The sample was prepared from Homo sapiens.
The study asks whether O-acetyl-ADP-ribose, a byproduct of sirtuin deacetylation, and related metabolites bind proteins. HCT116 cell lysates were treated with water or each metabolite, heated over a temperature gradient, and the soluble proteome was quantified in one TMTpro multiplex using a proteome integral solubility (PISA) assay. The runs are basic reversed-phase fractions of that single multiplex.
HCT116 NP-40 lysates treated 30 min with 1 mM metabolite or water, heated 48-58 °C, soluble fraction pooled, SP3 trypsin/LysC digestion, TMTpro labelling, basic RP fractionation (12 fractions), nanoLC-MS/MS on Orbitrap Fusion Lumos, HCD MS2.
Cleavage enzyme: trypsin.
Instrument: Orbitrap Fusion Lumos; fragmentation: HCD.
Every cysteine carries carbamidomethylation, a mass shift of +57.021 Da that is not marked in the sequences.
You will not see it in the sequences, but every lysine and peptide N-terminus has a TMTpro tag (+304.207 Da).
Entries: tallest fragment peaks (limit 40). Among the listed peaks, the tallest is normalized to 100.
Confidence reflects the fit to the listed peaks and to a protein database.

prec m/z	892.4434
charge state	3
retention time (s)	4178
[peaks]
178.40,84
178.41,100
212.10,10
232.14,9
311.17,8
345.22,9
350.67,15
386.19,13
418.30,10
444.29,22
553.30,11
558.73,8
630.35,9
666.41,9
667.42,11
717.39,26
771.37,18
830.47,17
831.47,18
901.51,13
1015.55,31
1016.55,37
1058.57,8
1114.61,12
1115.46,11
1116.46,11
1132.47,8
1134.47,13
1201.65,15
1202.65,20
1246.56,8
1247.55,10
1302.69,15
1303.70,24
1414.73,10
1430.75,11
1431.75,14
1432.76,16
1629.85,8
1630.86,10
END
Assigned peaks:
ion	m/z
y2	232.14
y3	345.22
y4	444.29
b2	553.30
y6	630.35
y7	717.39
b4	771.37
y8	830.47
y8+i	831.47
y9	901.51
y10	1015.55
y10+i	1016.55
y11	1114.61
b8	1132.47
y12	1201.65
y12+i	1202.65
y13	1302.69
y13+i	1303.70
y14	1430.75
y14+i	1431.75
y14+2i	1432.76
y16	1630.86
Proposed peptide: TM(ox)M(ox)ACGGSIQTSVNALSADVLGR - 99%
Modified residues: oxidation on M2 and oxidation on M3
Explained intensity: 51%
Backbone bonds with an ion: 16 of 22
Stretches of unproven order: T1-M2, M3-A4, C5-G7, A18-D19, G22-R23